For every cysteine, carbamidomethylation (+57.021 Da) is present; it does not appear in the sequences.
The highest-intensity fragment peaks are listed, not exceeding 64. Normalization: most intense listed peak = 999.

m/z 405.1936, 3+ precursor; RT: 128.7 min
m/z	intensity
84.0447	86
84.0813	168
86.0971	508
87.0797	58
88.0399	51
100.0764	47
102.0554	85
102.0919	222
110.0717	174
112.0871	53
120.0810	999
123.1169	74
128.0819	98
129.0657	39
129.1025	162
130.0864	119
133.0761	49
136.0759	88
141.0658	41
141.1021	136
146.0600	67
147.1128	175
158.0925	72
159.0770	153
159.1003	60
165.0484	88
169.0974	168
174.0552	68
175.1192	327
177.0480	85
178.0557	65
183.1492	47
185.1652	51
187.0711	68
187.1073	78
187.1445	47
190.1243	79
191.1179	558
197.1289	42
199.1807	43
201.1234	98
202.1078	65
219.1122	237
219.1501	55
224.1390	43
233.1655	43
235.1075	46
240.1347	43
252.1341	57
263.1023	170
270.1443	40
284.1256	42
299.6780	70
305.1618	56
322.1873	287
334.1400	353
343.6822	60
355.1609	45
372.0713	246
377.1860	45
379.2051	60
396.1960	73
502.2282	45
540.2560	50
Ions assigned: 175.1192 (y1+), 322.1873 (y2+), 540.2560 (y3+), 219.1122 (b2+), 334.1400 (b3+), 502.2282 (b5+), 158.0925 (y1-NH3+), 305.1618 (y2-NH3+), 396.1960 (y6-H2O++), 191.1179 (a2+), 240.1347 (internal-APA), 252.1341 (internal-PAT-H2O), 270.1443 (internal-PAT), 284.1256 (internal-DAP), 355.1609 (internal-DAPA), 88.0399 (Imm-D), 112.0871 (Imm-R-NH3), 120.0810 (Imm-F)
Interpretation: AFDAPATW(diox)FR
Assignment confidence: strong
Calculated monoisotopic mass: 1212.5564 Da | Intensity explained: 43% | Bond coverage: 6 of 9 | Protein: NADH dehydrogenase [ubiquinone] 1 beta subcomplex subunit 10 (ndub-10, Q93831) | Species: Caenorhabditis elegans | Residues the ladder does not order: A1-F2, A4-P5, A6-T7

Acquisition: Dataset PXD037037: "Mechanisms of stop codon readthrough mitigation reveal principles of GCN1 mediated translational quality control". Species in the dataset: Caenorhabditis elegans and Homo sapiens. Proteolysis: trypsin. Which instrument and fragmentation? Q Exactive HF and HCD.